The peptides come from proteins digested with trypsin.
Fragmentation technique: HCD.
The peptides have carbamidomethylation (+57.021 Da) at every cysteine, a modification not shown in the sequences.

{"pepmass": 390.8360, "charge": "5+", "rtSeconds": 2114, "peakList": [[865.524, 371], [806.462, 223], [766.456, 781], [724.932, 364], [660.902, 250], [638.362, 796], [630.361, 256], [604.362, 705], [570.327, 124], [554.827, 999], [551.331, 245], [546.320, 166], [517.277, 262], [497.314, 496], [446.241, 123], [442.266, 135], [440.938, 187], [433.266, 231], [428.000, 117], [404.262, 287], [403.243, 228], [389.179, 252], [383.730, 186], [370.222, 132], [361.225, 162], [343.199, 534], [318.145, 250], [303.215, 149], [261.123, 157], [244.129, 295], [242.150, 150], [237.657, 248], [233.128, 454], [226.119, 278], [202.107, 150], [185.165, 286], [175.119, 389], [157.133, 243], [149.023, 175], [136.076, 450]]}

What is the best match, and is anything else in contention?
LKPYGALVDKVKSFTKR
ID confidence: 0.99

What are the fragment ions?
554.827,y9++
638.362,y5
766.456,y6
604.362,y10++
343.199,internal-VDK
497.314,y8++
233.128,internal-PY-CO
136.076,immonium Y
175.119,y1
865.524,y7
724.932,y13++
244.129,internal-DK
404.262,y3
630.361,b6
389.179,internal-PYGA
318.145,internal-PYG
660.902,y11++
551.331,y4
433.266,y7++
403.243,y10+++
806.462,y14++
440.938,y11+++
383.730,y6++
261.123,internal-PY
242.150,internal-GAL
303.215,y2
442.266,internal-VDKV
370.222,y9+++
570.327,y15+++
446.241,internal-KPYG

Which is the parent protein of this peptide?
Collagen alpha-1(VI) chain (COL6A1, P12109), residues 52 to 68.